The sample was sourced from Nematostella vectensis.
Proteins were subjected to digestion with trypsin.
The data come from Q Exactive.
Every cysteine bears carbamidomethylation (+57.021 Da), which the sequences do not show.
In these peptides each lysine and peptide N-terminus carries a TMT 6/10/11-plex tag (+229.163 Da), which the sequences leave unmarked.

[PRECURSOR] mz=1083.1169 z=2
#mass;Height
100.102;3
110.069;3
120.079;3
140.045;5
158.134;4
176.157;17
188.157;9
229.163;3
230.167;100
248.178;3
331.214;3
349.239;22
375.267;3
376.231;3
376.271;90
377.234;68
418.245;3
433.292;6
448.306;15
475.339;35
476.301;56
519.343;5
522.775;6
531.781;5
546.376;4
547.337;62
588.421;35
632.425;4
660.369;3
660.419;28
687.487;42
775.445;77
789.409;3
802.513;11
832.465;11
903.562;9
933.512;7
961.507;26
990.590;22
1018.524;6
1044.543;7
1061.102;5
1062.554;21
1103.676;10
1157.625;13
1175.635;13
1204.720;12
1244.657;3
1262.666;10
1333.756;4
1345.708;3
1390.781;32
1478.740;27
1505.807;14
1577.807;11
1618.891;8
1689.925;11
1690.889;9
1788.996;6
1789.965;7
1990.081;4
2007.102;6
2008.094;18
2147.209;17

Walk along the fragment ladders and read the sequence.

The neutral mass is 2164.219 Da for the 2+ precursor at m/z 1083.1169.

We read the y series from the C-terminus, starting from water plus a proton (19.018):
y1 376.271: +357.253 = K(+229.16)
y2 475.339: +99.068 = V
y3 588.421: +113.082 = L/I
y4 687.487: +99.066 = V
y5 802.513: +115.026 = D
y6 903.562: +101.049 = T
y7 990.590: +87.028 = S
y8 1103.676: +113.086 = L/I
y9 1204.720: +101.044 = T
y10 1333.756: +129.036 = E
y11 1390.781: +57.025 = G
y12 1505.807: +115.026 = D
y13 1618.891: +113.084 = L/I
y14 1689.925: +71.034 = A
y15 1788.996: +99.071 = V
From the last y ion to the intact peptide (MH+): 376.23 = F with the terminal +229.16

Reading from the N-terminal end, the b series starts at a proton (1.007):
b1 377.234: +376.227 = F with the terminal +229.16
b2 476.301: +99.067 = V
b3 547.337: +71.036 = A
b4 660.419: +113.082 = L/I
b5 775.445: +115.026 = D
b6 832.465: +57.020 = G
b7 961.507: +129.042 = E
b8 1062.554: +101.047 = T
b9 1175.635: +113.081 = L/I
b10 1262.666: +87.031 = S
b12 1478.740: +216.074 = a gap, perhaps D + T, or E + S
b13 1577.807: +99.067 = V
b14 1690.889: +113.082 = L/I
b15 1789.965: +99.076 = V
Subtracting water and the last b ion from MH+: 357.25 = K(+229.16)

We match the spectrum to FVALDGETLSTDVLVK, calculated mass 2164.240 Da. The ladders do not distinguish L from I.

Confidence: near certain
What each peak is:
376.271: y1
475.339: y2
588.421: y3
687.487: y4
802.513: y5
903.562: y6
990.590: y7
1103.676: y8
1204.720: y9
1333.756: y10
1390.781: y11
1505.807: y12
1618.891: y13
1689.925: y14
1788.996: y15
377.234: b1
476.301: b2
547.337: b3
660.419: b4
775.445: b5
832.465: b6
961.507: b7
1062.554: b8
1175.635: b9
1262.666: b10
1478.740: b12
1577.807: b13
1690.889: b14
1789.965: b15
1044.543: b8-H2O
1157.625: b9-H2O
1244.657: b10-H2O
1345.708: b11-H2O
349.239: a1
448.306: a2
519.343: a3
632.425: a4
933.512: a7
120.079: Imm-F
230.167: tag ion